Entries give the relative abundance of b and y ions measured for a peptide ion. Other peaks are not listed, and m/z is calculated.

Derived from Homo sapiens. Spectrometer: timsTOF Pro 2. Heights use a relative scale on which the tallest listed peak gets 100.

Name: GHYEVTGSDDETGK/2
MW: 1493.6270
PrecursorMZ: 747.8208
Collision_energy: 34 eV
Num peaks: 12
305.182 100 y3
358.151 59 b3
487.194 47 b4
586.262 11 b5
687.310 64 b6
744.331 71 b7
751.310 30 y7
909.380 56 y9
1008.448 28 y10
1137.491 46 y11
1291.507 28 b12
1300.554 34 y12

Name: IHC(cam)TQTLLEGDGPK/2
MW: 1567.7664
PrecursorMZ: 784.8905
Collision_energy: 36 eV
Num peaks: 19
244.166 32 y2
251.150 37 b2
301.187 100 y3
411.181 51 b3
416.214 46 y4
473.235 41 y5
602.278 23 y6
640.287 54 b5
715.362 63 y7
741.335 34 b6
828.446 29 y8
854.419 36 b7
929.494 16 y9
967.503 34 b8
1057.552 26 y10
1096.546 15 b9
1158.600 20 y11
1268.594 21 b11
1318.631 15 y12

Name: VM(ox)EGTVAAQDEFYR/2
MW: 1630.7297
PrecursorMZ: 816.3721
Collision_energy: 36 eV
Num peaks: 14
376.154 28 b3
485.251 28 y3
534.223 49 b5
633.291 15 b6
704.328 56 b7
729.320 58 y5
857.379 69 y6
903.424 26 b9
928.416 100 y7
999.453 57 y8
1098.521 78 y9
1199.569 26 y10
1256.591 25 y11
1385.633 47 y12

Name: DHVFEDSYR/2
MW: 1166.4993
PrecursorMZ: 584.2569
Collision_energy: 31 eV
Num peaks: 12
253.093 38 b2
338.182 13 y2
352.162 17 b3
425.214 23 y3
499.230 21 b4
540.241 24 y4
628.273 27 b5
669.284 23 y5
743.299 16 b6
816.352 88 y6
830.332 17 b7
915.421 100 y7

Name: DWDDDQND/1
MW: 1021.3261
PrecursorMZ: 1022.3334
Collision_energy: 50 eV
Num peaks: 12
248.088 59 y2
302.114 100 b2
376.146 70 y3
417.140 45 b3
491.173 50 y4
532.167 17 b4
606.200 94 y5
647.194 55 b5
721.227 49 y6
775.253 76 b6
889.296 37 b7
907.306 53 y7

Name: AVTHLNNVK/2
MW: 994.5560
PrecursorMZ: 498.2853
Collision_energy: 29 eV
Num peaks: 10
246.181 17 y2
409.219 90 b4
474.267 26 y4
522.303 57 b5
587.351 82 y5
636.346 16 b6
724.410 34 y6
750.389 65 b7
825.458 100 y7
849.458 31 b8

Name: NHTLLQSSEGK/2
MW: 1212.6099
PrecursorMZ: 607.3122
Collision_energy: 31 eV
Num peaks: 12
252.109 81 b2
353.157 63 b3
420.209 38 y4
507.241 100 y5
579.325 50 b5
635.299 60 y6
707.383 46 b6
748.384 99 y7
861.468 47 y8
962.515 80 y9
1010.490 87 b9
1099.574 41 y10

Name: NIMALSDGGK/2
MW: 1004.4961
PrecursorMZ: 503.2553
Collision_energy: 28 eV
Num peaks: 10
228.134 9 b2
261.156 12 y3
359.175 9 b3
376.183 11 y4
430.212 9 b4
463.215 27 y5
576.299 16 y6
647.336 41 y7
778.376 100 y8
891.460 11 y9

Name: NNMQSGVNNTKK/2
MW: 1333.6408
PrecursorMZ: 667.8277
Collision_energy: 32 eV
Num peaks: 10
229.093 70 b2
360.134 26 b3
488.192 97 b4
604.341 100 y5
632.246 46 b6
703.410 50 y6
760.431 55 y7
847.463 29 y8
975.522 32 y9
1106.562 42 y10

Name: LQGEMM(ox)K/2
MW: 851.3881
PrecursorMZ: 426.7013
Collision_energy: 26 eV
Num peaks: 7
294.148 19 y2
425.189 28 y3
428.214 24 b4
554.231 8 y4
559.254 13 b5
611.253 100 y5
739.311 33 y6

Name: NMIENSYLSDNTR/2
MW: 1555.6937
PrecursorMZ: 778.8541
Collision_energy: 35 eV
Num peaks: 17
246.091 51 b2
359.175 38 b3
488.217 49 b4
505.237 29 y4
592.269 100 y5
602.260 31 b5
689.292 7 b6
705.353 87 y6
852.356 15 b7
868.416 43 y7
955.448 41 y8
965.440 24 b8
1052.472 30 b9
1069.491 68 y9
1198.533 48 y10
1281.542 38 b11
1311.618 37 y11

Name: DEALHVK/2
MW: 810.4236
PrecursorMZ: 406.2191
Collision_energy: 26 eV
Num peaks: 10
245.077 28 b2
246.181 11 y2
316.114 13 b3
383.240 25 y3
429.198 14 b4
496.324 25 y4
566.257 18 b5
567.361 100 y5
665.325 13 b6
696.404 12 y6

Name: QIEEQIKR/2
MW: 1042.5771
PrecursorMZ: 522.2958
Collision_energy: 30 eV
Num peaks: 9
242.150 44 b2
303.214 28 y2
371.193 58 b3
416.298 35 y3
500.235 35 b4
544.357 92 y4
673.399 74 y5
802.442 100 y6
915.526 36 y7